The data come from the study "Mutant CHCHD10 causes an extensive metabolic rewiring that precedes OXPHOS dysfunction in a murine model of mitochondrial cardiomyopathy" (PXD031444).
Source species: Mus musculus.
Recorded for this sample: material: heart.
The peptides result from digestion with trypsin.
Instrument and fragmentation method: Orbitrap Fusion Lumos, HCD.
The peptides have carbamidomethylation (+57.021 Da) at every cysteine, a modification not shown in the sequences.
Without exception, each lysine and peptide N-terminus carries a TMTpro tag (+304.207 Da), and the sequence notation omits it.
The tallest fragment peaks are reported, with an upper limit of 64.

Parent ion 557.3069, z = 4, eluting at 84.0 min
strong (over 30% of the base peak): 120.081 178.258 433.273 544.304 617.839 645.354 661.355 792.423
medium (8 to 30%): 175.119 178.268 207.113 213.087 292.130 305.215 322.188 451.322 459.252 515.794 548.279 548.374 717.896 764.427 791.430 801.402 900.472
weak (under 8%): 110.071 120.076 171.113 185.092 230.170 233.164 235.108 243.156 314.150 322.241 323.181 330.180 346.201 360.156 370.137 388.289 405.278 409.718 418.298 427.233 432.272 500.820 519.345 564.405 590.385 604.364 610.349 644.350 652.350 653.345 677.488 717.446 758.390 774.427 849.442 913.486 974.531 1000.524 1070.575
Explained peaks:
m/z 120.081: imm(F)
m/z 171.113: int GL
m/z 175.119: y1
m/z 185.092: int PD-CO
m/z 207.113: int SF-CO
m/z 213.087: int PD
m/z 235.108: int SF
m/z 292.130: int SFG
m/z 305.215: cleaved tag
m/z 322.188: y2
m/z 360.156: int PDF
m/z 405.278: a1
m/z 409.718: y7²⁺
m/z 433.273: b1
m/z 459.252: y8²⁺
m/z 515.794: y9²⁺
m/z 544.304: y10²⁺
m/z 548.279: y4
m/z 617.839: y11²⁺
m/z 645.354: b3
m/z 652.350: y12-H2O²⁺
m/z 661.355: y12²⁺
m/z 717.896: y13²⁺
m/z 764.427: a4
m/z 791.430: y14²⁺
m/z 792.423: b4
m/z 801.402: y7-NH3
m/z 900.472: y8-NH3
m/z 974.531: b6-H2O
m/z 1070.575: y10-NH3
Putative peptide: QPDFISFGLVGGRPEFR
Reliability: 0.99
PTMs: only the fixed ones; Share of listed intensity explained: 75%; Cleavages seen: 12 of 16; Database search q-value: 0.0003; Protein: Basement membrane-specific heparan sulfate proteoglycan core protein (Hspg2, Q05793); Neutral mass: 2225.198 Da; Residues whose order the peaks leave open: P2-D3, G11-R13, P14-E15